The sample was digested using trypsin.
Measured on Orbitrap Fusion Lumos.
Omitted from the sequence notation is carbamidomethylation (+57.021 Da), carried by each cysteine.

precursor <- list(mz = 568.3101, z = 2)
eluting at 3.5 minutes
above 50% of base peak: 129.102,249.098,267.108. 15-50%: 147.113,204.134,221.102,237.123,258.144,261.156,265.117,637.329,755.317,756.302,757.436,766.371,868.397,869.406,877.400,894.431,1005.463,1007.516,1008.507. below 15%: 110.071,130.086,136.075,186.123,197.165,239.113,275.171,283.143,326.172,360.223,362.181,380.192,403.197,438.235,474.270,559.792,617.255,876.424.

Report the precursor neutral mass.
(m/z − 1.00728) × 2 = 1134.606 Da.

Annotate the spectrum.
mz,ion
147.113,y_1
204.134,y_2
261.156,y_3
360.223,y_4
474.270,y_5
637.329,y_6
766.371,y_7
894.431,y_8
1007.516,y_9
438.235,b_7²⁺
129.102,y_1-H2O
130.086,y_1-NH3
186.123,y_2-H2O
876.424,y_8-H2O
877.400,y_8-NH3
559.792,p-NH3²⁺
136.075,Y immonium

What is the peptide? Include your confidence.
KLQEYNVGGK
Estimated confidence: confident, 99%

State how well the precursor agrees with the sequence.
The expected m/z is 568.3089, making the error +2.0 ppm.